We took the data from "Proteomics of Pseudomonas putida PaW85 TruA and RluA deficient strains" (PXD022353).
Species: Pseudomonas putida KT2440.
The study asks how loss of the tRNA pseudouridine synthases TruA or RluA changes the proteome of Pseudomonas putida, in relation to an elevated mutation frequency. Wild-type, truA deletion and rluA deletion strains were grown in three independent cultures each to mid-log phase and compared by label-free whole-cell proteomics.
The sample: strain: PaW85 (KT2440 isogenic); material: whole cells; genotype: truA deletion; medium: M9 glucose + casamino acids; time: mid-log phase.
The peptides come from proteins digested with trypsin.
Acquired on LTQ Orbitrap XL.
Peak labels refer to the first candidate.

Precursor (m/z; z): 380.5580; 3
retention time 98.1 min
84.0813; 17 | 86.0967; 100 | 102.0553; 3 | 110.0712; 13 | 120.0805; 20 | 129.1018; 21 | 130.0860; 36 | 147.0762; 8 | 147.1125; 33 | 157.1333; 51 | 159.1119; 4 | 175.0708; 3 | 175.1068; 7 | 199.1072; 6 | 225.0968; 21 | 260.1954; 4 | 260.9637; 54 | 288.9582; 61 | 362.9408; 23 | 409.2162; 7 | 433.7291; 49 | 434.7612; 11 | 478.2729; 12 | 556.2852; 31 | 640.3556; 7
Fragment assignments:
ion	m/z
imm. K-NH3	84.08
imm. L/I	86.10
imm. H	110.07
y1-H2O	129.10
y1-NH3	130.09
y1	147.11
a2	157.13
int SH	225.10
y2	260.20
b4	409.22
y7++	434.76
y8++	478.27
Best candidate: ALSHQLMVIK
ID confidence: high
Runners-up: none found
PTMs: none
Formula: C51H90N14O13S
Precursor mass error: -0.9 ppm
Bond coverage: 5 of 9
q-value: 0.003
Species: Pseudomonas putida
Neutral mass: 1138.652 Da